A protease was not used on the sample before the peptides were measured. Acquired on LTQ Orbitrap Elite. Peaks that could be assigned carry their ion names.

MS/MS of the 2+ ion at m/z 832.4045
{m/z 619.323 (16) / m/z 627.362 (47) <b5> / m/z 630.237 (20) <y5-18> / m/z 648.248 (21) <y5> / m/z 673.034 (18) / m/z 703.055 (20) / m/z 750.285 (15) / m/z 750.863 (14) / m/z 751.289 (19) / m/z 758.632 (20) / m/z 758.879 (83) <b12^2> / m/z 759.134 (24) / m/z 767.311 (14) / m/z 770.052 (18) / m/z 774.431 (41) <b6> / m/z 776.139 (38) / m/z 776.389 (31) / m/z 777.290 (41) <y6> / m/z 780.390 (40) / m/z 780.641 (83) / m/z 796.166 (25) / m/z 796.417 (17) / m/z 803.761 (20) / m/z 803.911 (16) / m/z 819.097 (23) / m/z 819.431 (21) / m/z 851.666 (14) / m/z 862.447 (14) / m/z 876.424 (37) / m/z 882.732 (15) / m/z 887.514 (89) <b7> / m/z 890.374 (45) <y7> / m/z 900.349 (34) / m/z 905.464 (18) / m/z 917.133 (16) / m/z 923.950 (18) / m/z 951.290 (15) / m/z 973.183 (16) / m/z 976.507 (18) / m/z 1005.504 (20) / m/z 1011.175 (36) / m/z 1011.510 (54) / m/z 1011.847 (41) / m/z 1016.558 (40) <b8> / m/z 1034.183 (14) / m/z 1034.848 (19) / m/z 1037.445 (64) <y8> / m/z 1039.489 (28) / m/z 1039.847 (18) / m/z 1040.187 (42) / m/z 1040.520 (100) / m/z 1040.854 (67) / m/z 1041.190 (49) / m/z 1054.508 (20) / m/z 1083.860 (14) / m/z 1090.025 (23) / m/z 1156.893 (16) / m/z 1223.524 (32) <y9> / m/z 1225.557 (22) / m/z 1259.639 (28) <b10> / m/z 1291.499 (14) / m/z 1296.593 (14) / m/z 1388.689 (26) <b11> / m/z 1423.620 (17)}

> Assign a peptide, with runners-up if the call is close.
LKQAWFIENEEQE (very strong)

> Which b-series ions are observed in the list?
b5, b6, b7, b8, b10, b11 and b12.